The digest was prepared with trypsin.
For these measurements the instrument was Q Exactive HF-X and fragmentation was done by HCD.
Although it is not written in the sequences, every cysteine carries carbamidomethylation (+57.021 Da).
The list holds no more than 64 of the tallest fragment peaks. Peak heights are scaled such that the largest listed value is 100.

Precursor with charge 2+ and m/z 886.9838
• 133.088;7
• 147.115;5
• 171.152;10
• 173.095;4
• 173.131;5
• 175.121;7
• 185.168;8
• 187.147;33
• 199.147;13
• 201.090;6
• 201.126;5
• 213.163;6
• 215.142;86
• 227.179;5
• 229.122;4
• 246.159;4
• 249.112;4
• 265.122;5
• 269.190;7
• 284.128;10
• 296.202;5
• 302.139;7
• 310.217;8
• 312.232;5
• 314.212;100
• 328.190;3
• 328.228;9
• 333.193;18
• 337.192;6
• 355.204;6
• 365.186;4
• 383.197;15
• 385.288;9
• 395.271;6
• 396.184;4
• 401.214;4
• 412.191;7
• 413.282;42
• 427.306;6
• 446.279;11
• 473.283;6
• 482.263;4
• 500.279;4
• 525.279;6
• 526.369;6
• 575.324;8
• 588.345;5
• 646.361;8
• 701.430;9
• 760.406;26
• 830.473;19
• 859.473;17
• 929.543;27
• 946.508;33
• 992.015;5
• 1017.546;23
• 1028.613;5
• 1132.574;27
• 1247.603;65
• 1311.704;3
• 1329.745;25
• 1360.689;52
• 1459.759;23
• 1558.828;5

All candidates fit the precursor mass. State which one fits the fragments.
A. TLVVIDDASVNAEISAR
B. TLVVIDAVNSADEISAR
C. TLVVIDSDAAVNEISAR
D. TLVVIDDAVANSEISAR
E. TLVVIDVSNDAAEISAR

A (TLVVIDDASVNAEISAR). Series b and y, matched ions: 19 for A, 14 for B, 15 for C, 16 for D and 15 for E.

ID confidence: very high, 99%
Identified fragments: 175.121 -> y1 | 246.159 -> y2 | 333.193 -> y3 | 446.279 -> y4 | 575.324 -> y5 | 646.361 -> y6 | 760.406 -> y7 | 859.473 -> y8 | 946.508 -> y9 | 1017.546 -> y10 | 1132.574 -> y11 | 1247.603 -> y12 | 1360.689 -> y13 | 1459.759 -> y14 | 1558.828 -> y15 | 215.142 -> b2 | 314.212 -> b3 | 413.282 -> b4 | 526.369 -> b5 | 296.202 -> b3-H2O | 395.271 -> b4-H2O | 187.147 -> a2 | 385.288 -> a4 | 171.152 -> internal VV-CO | 173.095 -> internal AE-CO | 173.131 -> internal IS-CO | 185.168 -> internal LV-CO | 199.147 -> internal VV | 201.090 -> internal AE | 201.126 -> internal IS | 213.163 -> internal LV | 229.122 -> internal ID | 312.232 -> internal LVV | 328.190 -> internal VID